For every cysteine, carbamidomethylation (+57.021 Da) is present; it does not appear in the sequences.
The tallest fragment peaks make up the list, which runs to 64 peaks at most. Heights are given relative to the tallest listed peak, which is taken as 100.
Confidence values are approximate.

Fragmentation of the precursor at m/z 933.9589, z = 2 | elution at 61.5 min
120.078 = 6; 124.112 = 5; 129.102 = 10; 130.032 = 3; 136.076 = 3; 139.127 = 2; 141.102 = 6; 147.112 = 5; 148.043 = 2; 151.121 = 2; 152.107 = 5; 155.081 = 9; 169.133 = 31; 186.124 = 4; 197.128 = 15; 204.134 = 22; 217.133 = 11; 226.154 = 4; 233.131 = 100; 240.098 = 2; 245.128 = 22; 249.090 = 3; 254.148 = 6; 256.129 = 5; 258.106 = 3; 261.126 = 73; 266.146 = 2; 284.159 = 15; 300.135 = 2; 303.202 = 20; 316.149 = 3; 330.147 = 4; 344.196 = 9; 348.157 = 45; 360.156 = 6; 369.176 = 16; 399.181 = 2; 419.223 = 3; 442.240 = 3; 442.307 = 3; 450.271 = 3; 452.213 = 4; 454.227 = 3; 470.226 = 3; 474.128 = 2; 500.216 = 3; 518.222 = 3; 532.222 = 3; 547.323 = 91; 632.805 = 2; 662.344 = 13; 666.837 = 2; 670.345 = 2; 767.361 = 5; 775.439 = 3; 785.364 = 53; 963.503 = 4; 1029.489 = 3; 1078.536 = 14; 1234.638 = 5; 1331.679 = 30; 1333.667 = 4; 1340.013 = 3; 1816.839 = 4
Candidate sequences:
1. M(+15.99)ISSTPGVDTSLDPFVGK: 0.99
Share of listed intensity explained: 76%
Ion assignments:
120.078 = 6 Imm-F; 124.112 = 5 none; 129.102 = 10 y1-H2O; 130.032 = 3 none; 136.076 = 3 none; 139.127 = 2 none; 141.102 = 6 none; 147.112 = 5 y1; 148.043 = 2 none; 151.121 = 2 none; 152.107 = 5 none; 155.081 = 9 internal PG; 169.133 = 31 none; 186.124 = 4 y2-H2O; 197.128 = 15 b2-CH4SO; 204.134 = 22 y2; 217.133 = 11 internal PF-CO; 226.154 = 4 none; 233.131 = 100 a2; 240.098 = 2 none; 245.128 = 22 internal PF; 249.090 = 3 none; 254.148 = 6 internal PGV; 256.129 = 5 internal TPG; 258.106 = 3 none; 261.126 = 73 b2; 266.146 = 2 none; 284.159 = 15 b3-CH4SO; 300.135 = 2 none; 303.202 = 20 y3; 316.149 = 3 internal VDT; 330.147 = 4 b3-H2O; 344.196 = 9 internal PFV; 348.157 = 45 b3; 360.156 = 6 internal DPF; 369.176 = 16 internal PGVD; 399.181 = 2 none; 419.223 = 3 none; 442.240 = 3 none; 442.307 = 3 none; 450.271 = 3 y4; 452.213 = 4 none; 454.227 = 3 none; 470.226 = 3 internal PGVDT; 474.128 = 2 none; 500.216 = 3 none; 518.222 = 3 b5-H2O; 532.222 = 3 none; 547.323 = 91 y5; 632.805 = 2 none; 662.344 = 13 y6; 666.837 = 2 none; 670.345 = 2 none; 767.361 = 5 none; 775.439 = 3 y7; 785.364 = 53 none; 963.503 = 4 y9; 1029.489 = 3 none; 1078.536 = 14 y10; 1234.638 = 5 y12; 1331.679 = 30 y13; 1333.667 = 4 none; 1340.013 = 3 none; 1816.839 = 4 none

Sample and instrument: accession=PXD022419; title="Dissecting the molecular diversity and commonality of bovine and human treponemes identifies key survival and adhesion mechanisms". Experimental condition: material: cell pellet. The proteins were cleaved with trypsin. The measurements were made on Q Exactive.